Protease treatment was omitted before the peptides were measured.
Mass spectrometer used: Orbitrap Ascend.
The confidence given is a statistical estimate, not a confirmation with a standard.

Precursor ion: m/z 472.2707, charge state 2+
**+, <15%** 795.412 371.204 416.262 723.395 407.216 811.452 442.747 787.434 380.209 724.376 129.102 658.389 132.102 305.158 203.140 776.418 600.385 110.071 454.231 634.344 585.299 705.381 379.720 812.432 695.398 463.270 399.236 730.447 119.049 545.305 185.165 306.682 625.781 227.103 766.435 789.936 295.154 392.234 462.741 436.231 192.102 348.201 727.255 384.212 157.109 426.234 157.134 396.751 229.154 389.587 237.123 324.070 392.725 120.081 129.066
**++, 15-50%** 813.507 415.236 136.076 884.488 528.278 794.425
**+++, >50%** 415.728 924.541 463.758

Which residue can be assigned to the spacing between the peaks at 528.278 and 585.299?
With a residue mass of 57.021, glycine (G) matches the gap of 57.021.

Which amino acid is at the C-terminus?
Leucine or isoleucine, symbol L/I.

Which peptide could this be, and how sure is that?
REIEGRAI (almost certain, 99%)

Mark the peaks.
132.102 = y1, 203.140 = y2, 371.204 = b6(2+), 399.236 = b3, 416.262 = y4, 463.758 = precursor-NH3(2+), 528.278 = b4, 545.305 = y5, 585.299 = b5, 658.389 = y6, 723.395 = b6-H2O, 724.376 = b6-NH3, 787.434 = y7, 794.425 = b7-H2O, 795.412 = b7-NH3, 812.432 = b7

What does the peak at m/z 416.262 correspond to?
m/z 416.262 is identified as y4, representing the last 4 residues (GRAI), charge 1+.

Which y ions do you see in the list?
y1, y2, y4, y5, y6 and y7.